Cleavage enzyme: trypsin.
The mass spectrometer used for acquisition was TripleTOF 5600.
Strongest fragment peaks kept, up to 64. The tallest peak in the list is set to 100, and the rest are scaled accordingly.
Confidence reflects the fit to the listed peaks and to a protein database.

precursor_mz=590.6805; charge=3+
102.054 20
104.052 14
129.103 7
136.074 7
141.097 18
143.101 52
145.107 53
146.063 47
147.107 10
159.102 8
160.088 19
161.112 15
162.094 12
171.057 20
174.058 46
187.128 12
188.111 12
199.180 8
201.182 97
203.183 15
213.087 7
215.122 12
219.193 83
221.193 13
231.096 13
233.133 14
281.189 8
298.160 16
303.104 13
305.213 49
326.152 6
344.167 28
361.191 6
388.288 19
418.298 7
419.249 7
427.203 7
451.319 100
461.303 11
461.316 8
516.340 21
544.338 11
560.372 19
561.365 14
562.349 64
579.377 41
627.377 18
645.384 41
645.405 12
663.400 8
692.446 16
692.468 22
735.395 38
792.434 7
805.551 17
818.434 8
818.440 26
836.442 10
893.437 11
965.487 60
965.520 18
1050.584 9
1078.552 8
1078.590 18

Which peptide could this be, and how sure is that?
(ac)-MEK(itraq8)TELIQK(itraq8) (99%)

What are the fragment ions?
- E immonium, 102.05
- M immonium, 104.05
- a1, 146.06
- b1, 174.06
- b2, 303.10
- cleaved tag, 305.21
- y1, 451.32
- y2-H2O, 561.37
- y2-NH3, 562.35
- y2, 579.38
- int(EK(itraq8)T-H2O), 645.38
- int(EK(itraq8)T), 663.40
- y3, 692.47
- b3, 735.40
- y4, 805.55
- b4-H2O, 818.44
- b4, 836.44
- b5, 965.49
- a6, 1050.58
- b6, 1078.59